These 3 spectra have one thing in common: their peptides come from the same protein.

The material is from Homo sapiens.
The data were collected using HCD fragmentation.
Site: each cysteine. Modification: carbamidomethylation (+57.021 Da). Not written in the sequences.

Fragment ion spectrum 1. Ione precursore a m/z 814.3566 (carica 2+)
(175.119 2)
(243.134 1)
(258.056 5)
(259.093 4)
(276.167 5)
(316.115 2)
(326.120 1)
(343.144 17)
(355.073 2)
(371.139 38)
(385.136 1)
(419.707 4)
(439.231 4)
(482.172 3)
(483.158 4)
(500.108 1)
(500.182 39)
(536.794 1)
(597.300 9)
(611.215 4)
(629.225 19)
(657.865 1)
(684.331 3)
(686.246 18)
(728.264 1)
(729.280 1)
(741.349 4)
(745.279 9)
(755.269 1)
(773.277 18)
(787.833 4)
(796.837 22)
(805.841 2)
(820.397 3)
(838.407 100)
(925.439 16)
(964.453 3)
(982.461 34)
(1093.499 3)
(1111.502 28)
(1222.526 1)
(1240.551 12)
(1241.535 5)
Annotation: 175.119 y1 +R | 276.167 y2 +T | 439.231 y3 +Y | 597.300 y5 +GT | 684.331 y6 +S | 741.349 y7 +G | 838.407 y8 +P | 419.707 y8²⁺ | 925.439 y9 +S | 982.461 y10 +G | 1111.502 y11 +E | 1240.551 y12 +E | 820.397 y8-H2O | 964.453 y10-H2O | 1093.499 y11-H2O | 1222.526 y12-H2O | 258.056 b2-NH3 | 371.139 b3-NH3 | 500.182 b4-NH3 | 629.225 b5-NH3 | 686.246 b6-NH3 | 773.277 b7-NH3 | 805.841 parent-NH3²⁺ | 243.134 int LE | 259.093 int EE | 316.115 int EEG
Best hit: CNLEEGSPGSGTYTR (firm)

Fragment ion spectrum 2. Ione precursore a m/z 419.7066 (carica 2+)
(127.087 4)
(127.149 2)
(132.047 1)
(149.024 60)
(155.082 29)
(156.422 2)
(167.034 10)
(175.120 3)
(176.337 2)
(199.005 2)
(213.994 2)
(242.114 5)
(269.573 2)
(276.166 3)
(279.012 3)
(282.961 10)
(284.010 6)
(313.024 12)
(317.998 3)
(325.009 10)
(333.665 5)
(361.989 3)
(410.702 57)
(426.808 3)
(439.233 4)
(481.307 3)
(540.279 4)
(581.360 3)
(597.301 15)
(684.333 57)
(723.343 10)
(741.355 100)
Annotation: 175.120 y1 +R | 276.166 y2 +T | 439.233 y3 +Y | 540.279 y4 +T | 597.301 y5 +G | 684.333 y6 +S | 741.355 y7 +G | 155.082 b2 +PG | 242.114 b3 +S | 333.665 y6-H2O²⁺ | 723.343 y7-H2O | 127.087 a2 | 410.702 parent-H2O²⁺
Best hit: PGSGTYTR (firm)

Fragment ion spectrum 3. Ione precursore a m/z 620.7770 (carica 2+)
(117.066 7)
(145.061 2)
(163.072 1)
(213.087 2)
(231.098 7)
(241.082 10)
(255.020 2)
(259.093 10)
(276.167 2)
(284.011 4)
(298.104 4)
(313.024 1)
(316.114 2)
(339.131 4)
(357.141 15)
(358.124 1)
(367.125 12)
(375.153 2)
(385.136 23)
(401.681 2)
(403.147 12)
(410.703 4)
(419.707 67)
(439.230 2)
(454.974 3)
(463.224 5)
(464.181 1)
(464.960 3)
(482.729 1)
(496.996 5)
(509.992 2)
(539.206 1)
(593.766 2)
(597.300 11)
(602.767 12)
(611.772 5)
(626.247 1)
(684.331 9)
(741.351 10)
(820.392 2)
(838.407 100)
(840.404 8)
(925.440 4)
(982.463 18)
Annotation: 276.167 y2 +TR | 439.230 y3 +Y | 597.300 y5 +GT | 684.331 y6 +S | 741.351 y7 +G | 838.407 y8 +P | 419.707 y8²⁺ | 925.440 y9 +S | 463.224 y9²⁺ | 982.463 y10 +G | 259.093 b2 +EE | 316.114 b3 +G | 403.147 b4 +S | 820.392 y8-H2O | 410.703 y8-H2O²⁺ | 482.729 y10-H2O²⁺ | 241.082 b2-H2O | 298.104 b3-H2O | 385.136 b4-H2O | 539.206 b6-H2O | 626.247 b7-H2O | 231.098 a2 | 375.153 a4 | 611.772 parent-H2O²⁺ | 117.066 int GS-CO | 145.061 int GS
Best hit: EEGSPGSGTYTR (firm)

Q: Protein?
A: Exosome complex component CSL4 (EXOSC1, Q9Y3B2).

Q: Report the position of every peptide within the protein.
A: CNLEEGSPGSGTYTR (15-29), EEGSPGSGTYTR (18-29), PGSGTYTR (22-29).

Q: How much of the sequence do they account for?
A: 15 of 195 residues covered (8%).